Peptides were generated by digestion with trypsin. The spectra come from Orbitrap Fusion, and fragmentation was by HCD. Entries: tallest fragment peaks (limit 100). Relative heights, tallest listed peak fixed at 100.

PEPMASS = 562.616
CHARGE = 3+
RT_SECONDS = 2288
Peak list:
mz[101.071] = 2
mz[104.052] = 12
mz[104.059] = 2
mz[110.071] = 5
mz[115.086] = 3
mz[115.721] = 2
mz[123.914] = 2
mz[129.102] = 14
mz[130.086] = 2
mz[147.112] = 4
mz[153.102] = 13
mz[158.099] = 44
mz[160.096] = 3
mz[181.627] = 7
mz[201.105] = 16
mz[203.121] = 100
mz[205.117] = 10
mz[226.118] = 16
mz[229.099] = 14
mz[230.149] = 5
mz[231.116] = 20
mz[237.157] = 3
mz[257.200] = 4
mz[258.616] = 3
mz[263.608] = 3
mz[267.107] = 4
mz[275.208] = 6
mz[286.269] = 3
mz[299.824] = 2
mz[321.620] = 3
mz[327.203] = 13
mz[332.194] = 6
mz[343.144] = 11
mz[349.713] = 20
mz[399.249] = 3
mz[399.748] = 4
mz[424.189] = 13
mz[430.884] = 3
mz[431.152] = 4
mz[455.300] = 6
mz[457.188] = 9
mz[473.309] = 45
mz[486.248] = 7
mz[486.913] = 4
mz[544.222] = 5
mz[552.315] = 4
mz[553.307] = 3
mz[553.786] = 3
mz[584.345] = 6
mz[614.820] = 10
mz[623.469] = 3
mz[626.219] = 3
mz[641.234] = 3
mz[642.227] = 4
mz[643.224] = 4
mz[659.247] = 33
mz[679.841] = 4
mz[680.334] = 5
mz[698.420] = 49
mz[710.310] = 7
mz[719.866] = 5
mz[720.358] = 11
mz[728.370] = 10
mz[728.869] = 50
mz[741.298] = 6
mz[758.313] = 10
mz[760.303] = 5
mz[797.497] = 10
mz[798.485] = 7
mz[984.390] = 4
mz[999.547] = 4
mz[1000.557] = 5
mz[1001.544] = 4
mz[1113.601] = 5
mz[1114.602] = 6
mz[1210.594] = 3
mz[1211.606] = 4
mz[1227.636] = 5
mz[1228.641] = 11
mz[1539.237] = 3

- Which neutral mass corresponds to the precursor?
  Taking the proton mass 1.00728 off the m/z and then multiplying by 3 gives 1684.826 Da.

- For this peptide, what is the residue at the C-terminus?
  Lysine (K)

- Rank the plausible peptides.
  MVPMNNSDVPQPTKK (secure, 99%)

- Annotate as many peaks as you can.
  {"147.11": "y1", "275.21": "y2", "473.31": "y4", "237.16": "y4²⁺", "698.42": "y6", "349.71": "y6²⁺", "399.25": "y7²⁺", "999.55": "y9", "1113.60": "y10", "1227.64": "y11", "679.84": "y12²⁺", "728.37": "y13²⁺", "231.12": "b2", "129.10": "y1-H2O", "130.09": "y1-NH3", "455.30": "y4-H2O", "584.35": "y5-NH3", "203.12": "a2", "201.11": "internal-PM-CO", "226.12": "internal-PQ", "229.10": "internal-PM", "230.15": "internal-TK", "327.20": "internal-PTK", "343.14": "internal-PMN", "431.15": "internal-NNSD", "457.19": "internal-PMNN", "544.22": "internal-PMNNS", "552.32": "internal-PQPTK", "659.25": "internal-PMNNSD", "101.07": "Imm-Q", "104.05": "Imm-M", "1114.60": "y10 13C"}

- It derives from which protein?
  Serine/threonine-protein phosphatase BSL1 (BSL1, Q8L7U5), residues 502 to 516 (other genes whose proteins hold it: 2).

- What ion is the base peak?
  The peak at m/z 203.121 belongs to a2, i.e. the first 2 residues (MV), charge 1+, minus CO.